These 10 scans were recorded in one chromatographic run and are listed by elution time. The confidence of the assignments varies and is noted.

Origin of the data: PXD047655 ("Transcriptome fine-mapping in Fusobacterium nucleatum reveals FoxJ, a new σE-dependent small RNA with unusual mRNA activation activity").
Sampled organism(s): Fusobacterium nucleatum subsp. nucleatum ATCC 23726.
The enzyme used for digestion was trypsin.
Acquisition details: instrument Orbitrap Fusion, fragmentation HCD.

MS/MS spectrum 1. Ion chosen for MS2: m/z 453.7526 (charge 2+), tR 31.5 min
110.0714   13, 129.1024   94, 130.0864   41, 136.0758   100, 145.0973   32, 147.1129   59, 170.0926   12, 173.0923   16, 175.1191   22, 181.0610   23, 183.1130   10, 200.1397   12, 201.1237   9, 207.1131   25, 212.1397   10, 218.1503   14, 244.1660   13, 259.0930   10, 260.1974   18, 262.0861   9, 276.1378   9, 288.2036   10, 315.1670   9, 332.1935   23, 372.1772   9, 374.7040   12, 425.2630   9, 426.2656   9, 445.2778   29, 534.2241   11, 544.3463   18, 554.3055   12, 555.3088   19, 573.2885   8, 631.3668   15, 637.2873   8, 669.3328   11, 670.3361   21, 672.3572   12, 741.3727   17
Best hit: M[Oxidation]KEEILK
Confidence: very strong
Lower-ranked matches: none
Intensity explained: 32% | Order not shown by the fragments: M1-K2
Marked peaks: 129.1024 = y1-H2O; 147.1129 = y1; 130.0864 = y1-NH3; 260.1974 = y2; 631.3668 = y5; 534.2241 = b4; 212.1397 = b2-CH4SO; 276.1378 = b2

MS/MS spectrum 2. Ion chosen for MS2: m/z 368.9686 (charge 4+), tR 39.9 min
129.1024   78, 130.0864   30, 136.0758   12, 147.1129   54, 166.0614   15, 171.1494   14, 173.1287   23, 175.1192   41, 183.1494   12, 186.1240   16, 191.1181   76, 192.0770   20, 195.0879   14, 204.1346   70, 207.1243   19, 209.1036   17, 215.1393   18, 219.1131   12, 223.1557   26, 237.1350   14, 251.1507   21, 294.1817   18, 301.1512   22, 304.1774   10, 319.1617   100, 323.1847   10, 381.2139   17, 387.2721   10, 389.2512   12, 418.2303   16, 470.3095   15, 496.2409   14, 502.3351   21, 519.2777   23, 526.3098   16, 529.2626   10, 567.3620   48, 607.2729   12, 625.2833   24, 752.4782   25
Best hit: VVHLAHGKPM[Oxidation]IVR
Confidence: weak
Lower-ranked matches: none
Marked peaks: 567.3620 = y5-CH4SO; 175.1192 = y1; 752.4782 = y7-CH4SO; 470.3095 = y4-CH4SO; 171.1494 = a2; 387.2721 = y3

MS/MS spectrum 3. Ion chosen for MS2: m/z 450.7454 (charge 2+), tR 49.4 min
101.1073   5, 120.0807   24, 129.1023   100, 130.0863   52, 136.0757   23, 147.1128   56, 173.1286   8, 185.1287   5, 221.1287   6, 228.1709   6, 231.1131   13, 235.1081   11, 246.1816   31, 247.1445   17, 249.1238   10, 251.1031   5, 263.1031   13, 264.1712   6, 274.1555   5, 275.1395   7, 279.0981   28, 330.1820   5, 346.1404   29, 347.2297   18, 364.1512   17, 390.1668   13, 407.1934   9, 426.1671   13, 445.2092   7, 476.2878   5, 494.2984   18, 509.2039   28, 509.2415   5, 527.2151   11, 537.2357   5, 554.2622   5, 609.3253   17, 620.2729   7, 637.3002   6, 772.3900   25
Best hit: KYDFTVK
Confidence: very strong
Lower-ranked matches: none
Intensity explained: 88% | Order not shown by the fragments: none
Marked peaks: 129.1023 = y1-H2O; 147.1128 = y1; 130.0863 = y1-NH3; 246.1816 = y2; 346.1404 = internal-DFT-H2O; 279.0981 = internal-YD; 772.3900 = y6; 120.0807 = F immonium; 136.0757 = Y immonium; 347.2297 = y3; 494.2984 = y4; 364.1512 = internal-DFT; 609.3253 = y5; 426.1671 = internal-YDF; 390.1668 = b3-NH3; 263.1031 = internal-DF; 231.1131 = internal-FT-H2O; 235.1081 = internal-DF-CO; 527.2151 = internal-YDFT; 249.1238 = internal-FT; 407.1934 = b3; 275.1395 = b2-NH3; 637.3002 = b5-H2O; 221.1287 = internal-FT-CO; 264.1712 = a2; 228.1709 = y2-H2O; 554.2622 = b4; 251.1031 = internal-YD-CO; 101.1073 = a1; 476.2878 = y4-H2O; 537.2357 = b4-NH3; 274.1555 = b2-H2O

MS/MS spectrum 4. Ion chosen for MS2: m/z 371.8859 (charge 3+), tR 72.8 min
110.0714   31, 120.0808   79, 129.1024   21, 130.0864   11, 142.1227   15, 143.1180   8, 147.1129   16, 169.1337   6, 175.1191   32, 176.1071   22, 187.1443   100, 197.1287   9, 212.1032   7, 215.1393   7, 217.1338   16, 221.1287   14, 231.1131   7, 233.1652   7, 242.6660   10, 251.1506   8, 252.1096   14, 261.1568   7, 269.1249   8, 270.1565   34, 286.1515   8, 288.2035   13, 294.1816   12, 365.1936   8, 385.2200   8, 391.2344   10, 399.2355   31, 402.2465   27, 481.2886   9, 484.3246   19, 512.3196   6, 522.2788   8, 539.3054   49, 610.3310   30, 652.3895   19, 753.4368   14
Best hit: LERIPNPFK
Confidence: very strong
Lower-ranked matches: none
Intensity explained: 29% | Order not shown by the fragments: L1-R3, P5-N6
Marked peaks: 120.0808 = F immonium; 399.2355 = b3; 129.1024 = y1-H2O; 484.3246 = a4; 147.1129 = y1; 294.1816 = y2; 130.0864 = y1-NH3; 391.2344 = y3; 481.2886 = internal-RIPN; 215.1393 = a2; 512.3196 = b4
Apparently also in the isolation window: TIFTIHNLR (3+), giving 175.1191 = y1; 288.2035 = y2; 402.2465 = y3; 539.3054 = y4; 652.3895 = y5; 753.4368 = y6

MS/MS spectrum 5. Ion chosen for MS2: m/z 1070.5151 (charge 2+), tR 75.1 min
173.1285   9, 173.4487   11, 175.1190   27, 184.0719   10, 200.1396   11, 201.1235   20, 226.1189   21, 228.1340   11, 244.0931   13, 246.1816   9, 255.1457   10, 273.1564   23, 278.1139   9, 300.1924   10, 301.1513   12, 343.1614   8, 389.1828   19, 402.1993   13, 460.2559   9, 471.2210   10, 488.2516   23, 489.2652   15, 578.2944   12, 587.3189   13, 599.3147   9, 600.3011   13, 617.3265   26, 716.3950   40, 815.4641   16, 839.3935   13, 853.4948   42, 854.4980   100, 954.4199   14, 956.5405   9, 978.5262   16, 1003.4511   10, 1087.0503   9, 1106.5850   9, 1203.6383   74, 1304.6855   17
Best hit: GSGVEYNETPQYVVQNEVK
Confidence: very strong
Lower-ranked matches: none
Intensity explained: 49% | Order not shown by the fragments: G1-V4, E5-E8, N16-E17, V18-K19
Marked peaks: 1203.6383 = y10; 716.3950 = y6; 617.3265 = y5; 488.2516 = internal-PQYV; 273.1564 = a4; 389.1828 = internal-PQY; 1304.6855 = y11; 978.5262 = y8; 815.4641 = y7; 489.2652 = y4; 587.3189 = internal-PQYVV; 600.3011 = y5-NH3; 301.1513 = b4; 471.2210 = internal-VQNE; 184.0719 = b3-H2O; 599.3147 = y5-H2O; 1106.5850 = y9; 246.1816 = y2; 343.1614 = internal-NEV

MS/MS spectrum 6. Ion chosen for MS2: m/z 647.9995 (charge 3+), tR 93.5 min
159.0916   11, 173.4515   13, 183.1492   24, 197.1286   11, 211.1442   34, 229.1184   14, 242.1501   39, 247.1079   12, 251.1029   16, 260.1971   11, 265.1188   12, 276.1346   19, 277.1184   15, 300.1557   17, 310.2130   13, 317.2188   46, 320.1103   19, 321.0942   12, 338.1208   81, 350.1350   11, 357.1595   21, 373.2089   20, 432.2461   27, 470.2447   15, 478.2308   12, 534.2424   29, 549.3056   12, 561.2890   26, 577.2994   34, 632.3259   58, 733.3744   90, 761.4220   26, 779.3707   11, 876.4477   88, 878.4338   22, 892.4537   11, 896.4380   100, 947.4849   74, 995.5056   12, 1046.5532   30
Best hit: KGEYVALDAVYTAEDGLK
Confidence: very strong
Lower-ranked matches: none
Intensity explained: 64% | Order not shown by the fragments: K1-Y4, A6-L7, L17-K18
Marked peaks: 896.4380 = y8; 733.3744 = y7; 876.4477 = b8; 947.4849 = b9; 632.3259 = y6; 317.2188 = y3; 577.2994 = b5; 1046.5532 = b10; 432.2461 = y4; 561.2890 = y5; 761.4220 = b7; 878.4338 = y8-H2O; 300.1557 = internal-ALD; 229.1184 = internal-LD; 549.3056 = a5; 265.1188 = internal-YT; 995.5056 = y9; 478.2308 = b4; 247.1079 = internal-YT-H2O; 260.1971 = y2; 350.1350 = internal-GEY

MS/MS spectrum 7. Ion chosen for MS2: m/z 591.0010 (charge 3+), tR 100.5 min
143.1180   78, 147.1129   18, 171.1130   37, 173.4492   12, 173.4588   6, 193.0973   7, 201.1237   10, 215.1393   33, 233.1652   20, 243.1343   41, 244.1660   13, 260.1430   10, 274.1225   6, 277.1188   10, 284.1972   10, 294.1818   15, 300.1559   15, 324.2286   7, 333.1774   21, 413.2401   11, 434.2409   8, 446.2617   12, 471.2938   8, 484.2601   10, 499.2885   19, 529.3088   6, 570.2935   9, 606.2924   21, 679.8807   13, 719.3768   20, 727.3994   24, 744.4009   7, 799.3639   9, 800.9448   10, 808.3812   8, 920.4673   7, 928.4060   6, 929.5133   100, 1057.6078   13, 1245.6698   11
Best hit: AVLEIGMKPILC[Carbamidomethyl]IGEK
Confidence: very strong
Lower-ranked matches: none
Intensity explained: 73% | Order not shown by the fragments: A1-V2, G6-M7, P9-I10, G14-E15
Marked peaks: 929.5133 = y8; 143.1180 = a2; 243.1343 = internal-LE; 171.1130 = b2; 215.1393 = internal-LE-CO; 333.1774 = y3; 606.2924 = y5; 719.3768 = y6; 147.1129 = y1; 300.1559 = internal-EIG; 1057.6078 = y9; 679.8807 = y12^2+; 446.2617 = y4; 1245.6698 = y11; 413.2401 = b4; 284.1972 = b3; 260.1430 = internal-MK; 484.2601 = internal-PILC[Carbamidomethyl]; 800.9448 = y14^2+; 744.4009 = y13^2+; 324.2286 = internal-PIL; 529.3088 = y9^2+; 274.1225 = internal-LC[Carbamidomethyl]
Apparently also in the isolation window: KAGELIDIENDFEFK (3+), giving 294.1818 = y2; 499.2885 = b5; 570.2935 = y4; 727.3994 = b7; 799.3639 = y6; 928.4060 = y7

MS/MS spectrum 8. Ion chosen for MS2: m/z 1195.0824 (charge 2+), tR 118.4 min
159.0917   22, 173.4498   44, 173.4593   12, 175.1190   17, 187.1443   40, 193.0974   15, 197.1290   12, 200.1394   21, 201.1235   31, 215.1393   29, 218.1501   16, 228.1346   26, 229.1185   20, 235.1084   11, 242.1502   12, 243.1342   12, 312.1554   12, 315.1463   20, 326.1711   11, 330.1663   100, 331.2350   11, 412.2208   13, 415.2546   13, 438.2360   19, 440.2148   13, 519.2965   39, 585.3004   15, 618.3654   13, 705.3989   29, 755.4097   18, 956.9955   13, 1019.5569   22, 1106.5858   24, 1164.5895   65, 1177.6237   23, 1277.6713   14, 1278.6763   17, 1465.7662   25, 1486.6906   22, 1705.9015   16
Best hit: TIDIYDFENTASGGSLSVGMLAK
Confidence: very strong
Lower-ranked matches: none
Intensity explained: 51% | Order not shown by the fragments: T1-I2, I4-N9, G13-L16, G19-M20, A22-K23
Marked peaks: 330.1663 = b3; 187.1443 = a2; 519.2965 = y5; 201.1235 = y2-NH3; 215.1393 = b2; 705.3989 = y7; 1106.5858 = y12; 1177.6237 = y13; 1019.5569 = y11; 200.1394 = y2-H2O; 229.1185 = internal-ID; 1278.6763 = y14; 218.1501 = y2; 618.3654 = y6; 197.1290 = b2-H2O; 312.1554 = b3-H2O; 331.2350 = y3

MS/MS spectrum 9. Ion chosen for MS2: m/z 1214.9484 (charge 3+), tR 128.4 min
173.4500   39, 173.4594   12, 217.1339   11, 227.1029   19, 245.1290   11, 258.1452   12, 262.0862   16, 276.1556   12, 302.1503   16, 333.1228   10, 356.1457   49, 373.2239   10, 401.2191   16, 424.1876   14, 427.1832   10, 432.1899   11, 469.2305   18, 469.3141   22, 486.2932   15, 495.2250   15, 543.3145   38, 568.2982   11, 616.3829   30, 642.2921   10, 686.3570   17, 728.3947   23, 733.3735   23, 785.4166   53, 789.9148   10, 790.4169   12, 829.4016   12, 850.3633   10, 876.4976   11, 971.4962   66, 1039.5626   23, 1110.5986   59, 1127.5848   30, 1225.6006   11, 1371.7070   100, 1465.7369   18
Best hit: KAVGIFPYYAPEEIVYAGGM[Oxidation]VPFGVWGGQGPIEK
Confidence: strong
Lower-ranked matches: none
Intensity explained: 89% | Order not shown by the fragments: K1-I5, P7-Y8, P11-E13, V15-V21, P22-F23, G24-V25, G28-Q29, P31-I32, E33-K34
Marked peaks: 1371.7070 = y13; 971.4962 = y9; 1110.5986 = b10; 785.4166 = y8; 356.1457 = internal-PEE; 543.3145 = y5; 1127.5848 = y11; 616.3829 = b6; 1039.5626 = b9; 733.3735 = b13^2+; 728.3947 = y7; 469.3141 = b5; 227.1029 = internal-PE; 469.2305 = internal-PEEI; 1465.7369 = b13; 686.3570 = y13^2+; 401.2191 = internal-VPFG; 302.1503 = internal-PFG; 262.0862 = internal-GGM[Oxidation]; 495.2250 = internal-PYYA; 486.2932 = y4; 424.1876 = internal-PYY; 829.4016 = y16-NH3^2+; 258.1452 = y2-H2O; 276.1556 = y2; 790.4169 = b14^2+ iso1; 568.2982 = internal-PEEIV; 876.4976 = b8; 217.1339 = internal-FP-CO; 245.1290 = internal-FP; 333.1228 = internal-AGGM[Oxidation]; 789.9148 = b14^2+; 427.1832 = internal-APEE

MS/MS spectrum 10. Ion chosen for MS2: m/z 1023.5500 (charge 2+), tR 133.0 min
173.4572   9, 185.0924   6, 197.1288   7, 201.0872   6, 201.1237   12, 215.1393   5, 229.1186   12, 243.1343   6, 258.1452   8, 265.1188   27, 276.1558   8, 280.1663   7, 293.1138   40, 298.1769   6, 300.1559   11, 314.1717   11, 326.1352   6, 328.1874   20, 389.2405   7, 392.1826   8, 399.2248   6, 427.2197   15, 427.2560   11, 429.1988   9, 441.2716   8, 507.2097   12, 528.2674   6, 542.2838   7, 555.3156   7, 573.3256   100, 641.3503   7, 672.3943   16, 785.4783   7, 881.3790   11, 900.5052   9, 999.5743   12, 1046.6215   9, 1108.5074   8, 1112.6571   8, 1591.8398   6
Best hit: YEVDLAELIVDIVPSIEK as its M+1 isotope
Confidence: strong
Lower-ranked matches: none
Intensity explained: 86% | Order not shown by the fragments: Y1-E2, L5-L8, P14-S15, E17-K18
Marked peaks: 573.3256 = y5; 293.1138 = b2; 265.1188 = a2; 328.1874 = internal-VDL; 672.3943 = y6; 427.2197 = internal-PSIE; 229.1186 = internal-EV; 999.5743 = y9; 507.2097 = b4; 201.1237 = internal-SI; 300.1559 = internal-DLA; 314.1717 = internal-LAE; 427.2560 = internal-LAEL; 429.1988 = internal-DLAE; 900.5052 = y8; 441.2716 = internal-LIVD; 1112.6571 = y10; 258.1452 = y2-H2O; 276.1558 = y2; 392.1826 = b3; 197.1288 = internal-VP; 280.1663 = internal-PSI-H2O; 555.3156 = y5-H2O; 785.4783 = y7; 389.2405 = y3; 399.2248 = internal-VDLA; 243.1343 = internal-EL; 185.0924 = internal-PS; 298.1769 = internal-PSI; 201.0872 = internal-AE; 215.1393 = internal-EL-CO